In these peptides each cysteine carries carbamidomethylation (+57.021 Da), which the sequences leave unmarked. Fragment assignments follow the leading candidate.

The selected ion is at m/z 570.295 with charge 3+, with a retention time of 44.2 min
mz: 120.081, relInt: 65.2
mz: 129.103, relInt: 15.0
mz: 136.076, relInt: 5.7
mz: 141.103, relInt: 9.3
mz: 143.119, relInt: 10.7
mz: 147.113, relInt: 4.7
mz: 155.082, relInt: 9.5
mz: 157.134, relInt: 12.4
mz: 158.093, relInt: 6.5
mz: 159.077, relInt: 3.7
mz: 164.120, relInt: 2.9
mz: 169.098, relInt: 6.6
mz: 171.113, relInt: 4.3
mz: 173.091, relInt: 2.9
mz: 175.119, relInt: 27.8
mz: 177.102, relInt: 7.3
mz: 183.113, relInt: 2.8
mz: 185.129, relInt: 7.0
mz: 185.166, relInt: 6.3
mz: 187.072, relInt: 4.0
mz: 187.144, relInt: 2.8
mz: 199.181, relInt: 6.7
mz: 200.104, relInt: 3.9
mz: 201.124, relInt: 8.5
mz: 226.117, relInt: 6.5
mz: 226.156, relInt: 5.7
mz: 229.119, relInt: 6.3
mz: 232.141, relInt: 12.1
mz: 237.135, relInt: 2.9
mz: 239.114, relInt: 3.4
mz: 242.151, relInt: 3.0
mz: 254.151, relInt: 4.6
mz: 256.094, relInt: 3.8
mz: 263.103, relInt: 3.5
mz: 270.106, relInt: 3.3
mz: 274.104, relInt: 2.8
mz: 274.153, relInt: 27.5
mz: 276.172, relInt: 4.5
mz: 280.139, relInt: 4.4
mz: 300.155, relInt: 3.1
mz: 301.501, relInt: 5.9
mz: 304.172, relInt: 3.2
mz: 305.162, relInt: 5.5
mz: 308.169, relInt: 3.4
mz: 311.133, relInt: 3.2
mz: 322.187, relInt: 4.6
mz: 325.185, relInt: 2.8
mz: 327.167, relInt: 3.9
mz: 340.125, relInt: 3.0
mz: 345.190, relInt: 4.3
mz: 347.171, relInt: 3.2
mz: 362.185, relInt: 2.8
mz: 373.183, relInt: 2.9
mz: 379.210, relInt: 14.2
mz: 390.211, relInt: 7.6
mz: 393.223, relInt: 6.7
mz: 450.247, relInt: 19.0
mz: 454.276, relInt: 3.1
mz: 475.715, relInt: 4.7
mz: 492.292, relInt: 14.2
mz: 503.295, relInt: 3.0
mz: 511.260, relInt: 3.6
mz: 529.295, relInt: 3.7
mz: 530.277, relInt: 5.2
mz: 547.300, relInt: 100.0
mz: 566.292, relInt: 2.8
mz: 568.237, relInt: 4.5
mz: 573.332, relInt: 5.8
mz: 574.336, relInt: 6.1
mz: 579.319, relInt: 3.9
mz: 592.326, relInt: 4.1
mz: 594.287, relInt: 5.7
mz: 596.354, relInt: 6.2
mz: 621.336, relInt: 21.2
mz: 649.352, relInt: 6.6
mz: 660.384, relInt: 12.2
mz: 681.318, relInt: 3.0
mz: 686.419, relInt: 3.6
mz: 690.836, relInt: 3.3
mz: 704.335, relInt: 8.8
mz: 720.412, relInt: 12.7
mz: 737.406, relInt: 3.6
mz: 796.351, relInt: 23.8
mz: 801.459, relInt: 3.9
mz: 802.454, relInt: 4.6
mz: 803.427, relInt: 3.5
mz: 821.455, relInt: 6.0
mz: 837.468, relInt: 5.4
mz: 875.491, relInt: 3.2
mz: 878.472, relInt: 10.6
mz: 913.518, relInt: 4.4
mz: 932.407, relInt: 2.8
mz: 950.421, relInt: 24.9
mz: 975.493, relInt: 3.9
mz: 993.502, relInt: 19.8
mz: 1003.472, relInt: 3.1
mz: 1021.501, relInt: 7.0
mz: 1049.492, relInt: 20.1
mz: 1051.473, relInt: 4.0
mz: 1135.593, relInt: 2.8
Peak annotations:
175.119,y1 +R
322.187,y2 +F
379.210,y3 +G
450.247,y4 +A
547.300,y5 +P
274.153,y5^2
660.384,y6 +L
229.119,b2 +VE
594.287,b5 +LN(deam)H
681.318,b6 +S
796.351,b7 +D
950.421,b9 +PG
475.715,b9^2
1049.492,b10 +V
158.093,y1-NH3
305.162,y2-NH3
362.185,y3-NH3
530.277,y5-NH3
932.407,b9-H2O
201.124,a2
566.292,a5
1021.501,a10
141.103,int PA-CO
155.082,int PG
169.098,int PA
226.117,int PAG
254.151,int PGV
340.125,int N(deam)HS
120.081,immonium F
Proposed sequence: VELN(deam)HSDPGVLPAGFR (fairly high)
Modified residues: deamidation on N4; Monoisotopic mass: 1707.8580 Da; Intensity explained: 53%; Bonds covered: 11 of 15; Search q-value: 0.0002; Source protein: PhoH family protein (OGH68_23550, A0ABY6IBA5); Residues: 92-107; Taxon: Streptomyces peucetius; Neutral mass: 1707.863 Da; Order not fixed by the main ion series: V1-E2, L3-H5, P8-G9

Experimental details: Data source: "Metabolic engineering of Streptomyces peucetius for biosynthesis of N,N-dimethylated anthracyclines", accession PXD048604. The material is from Streptomyces peucetius subsp. caesius. The industrial Streptomyces peucetius strain G001 was engineered with aclarubicin and rhodomycin pathway genes and a dnrS deletion to produce N,N-dimethylated anthracyclines. Label-free quantitative proteomics of the engineered strain MAG304, grown in E1 medium and harvested after 2, 3 or 4 days, was used to check whether the P450 DoxA is abundant enough. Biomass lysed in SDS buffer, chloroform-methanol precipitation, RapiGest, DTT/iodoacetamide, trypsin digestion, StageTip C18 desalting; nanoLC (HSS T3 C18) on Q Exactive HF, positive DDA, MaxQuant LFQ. Enzyme: trypsin. Measured on Q Exactive HF (HCD).